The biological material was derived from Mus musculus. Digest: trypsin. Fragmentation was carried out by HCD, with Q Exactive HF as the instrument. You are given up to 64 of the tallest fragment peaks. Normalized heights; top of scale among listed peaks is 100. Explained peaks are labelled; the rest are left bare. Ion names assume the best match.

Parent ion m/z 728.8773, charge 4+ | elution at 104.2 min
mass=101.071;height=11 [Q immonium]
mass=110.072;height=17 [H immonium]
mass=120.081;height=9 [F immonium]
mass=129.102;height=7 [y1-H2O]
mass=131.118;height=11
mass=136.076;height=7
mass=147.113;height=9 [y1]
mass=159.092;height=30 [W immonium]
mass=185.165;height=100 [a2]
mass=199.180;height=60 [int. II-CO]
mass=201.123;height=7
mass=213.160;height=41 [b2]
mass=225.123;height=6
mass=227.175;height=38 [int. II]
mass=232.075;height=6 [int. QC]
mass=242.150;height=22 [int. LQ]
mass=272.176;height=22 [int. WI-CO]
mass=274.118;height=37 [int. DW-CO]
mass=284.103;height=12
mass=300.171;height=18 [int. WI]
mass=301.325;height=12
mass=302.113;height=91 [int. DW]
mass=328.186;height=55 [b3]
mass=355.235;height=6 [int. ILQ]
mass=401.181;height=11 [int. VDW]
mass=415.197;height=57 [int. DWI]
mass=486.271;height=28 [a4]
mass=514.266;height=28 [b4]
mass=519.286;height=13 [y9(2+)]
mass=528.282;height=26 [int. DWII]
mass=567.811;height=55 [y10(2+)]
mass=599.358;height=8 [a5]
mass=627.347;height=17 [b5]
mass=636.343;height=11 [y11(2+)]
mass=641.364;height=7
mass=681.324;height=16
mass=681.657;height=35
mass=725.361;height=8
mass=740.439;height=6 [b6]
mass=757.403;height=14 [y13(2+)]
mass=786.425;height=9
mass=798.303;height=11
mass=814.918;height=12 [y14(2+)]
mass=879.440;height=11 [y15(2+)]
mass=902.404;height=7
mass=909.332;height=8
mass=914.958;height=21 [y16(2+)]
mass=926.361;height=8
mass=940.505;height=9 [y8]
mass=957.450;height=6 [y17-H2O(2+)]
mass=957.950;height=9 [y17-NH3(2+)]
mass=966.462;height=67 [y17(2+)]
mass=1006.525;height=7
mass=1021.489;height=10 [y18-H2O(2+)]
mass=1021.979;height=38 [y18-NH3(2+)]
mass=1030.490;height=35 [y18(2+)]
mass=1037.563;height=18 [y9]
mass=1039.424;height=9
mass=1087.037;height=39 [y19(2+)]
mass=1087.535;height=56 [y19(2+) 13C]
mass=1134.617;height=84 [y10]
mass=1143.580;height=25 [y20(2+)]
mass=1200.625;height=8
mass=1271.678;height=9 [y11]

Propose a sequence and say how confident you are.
{"LVDWIILQCAEDIEHPPPGRAHFQK": "firm, 99%"}

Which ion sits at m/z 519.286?
m/z 519.286 corresponds to y9(2+), i.e. the last 9 residues (PPGRAHFQK), charge 2+.

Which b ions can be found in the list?
b2, b3, b4, b5 and b6.

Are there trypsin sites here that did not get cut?
It contains 1, located after R20.

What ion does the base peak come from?
m/z 185.165 is due to a2, that is, the first 2 residues (LV), charge 1+, minus CO.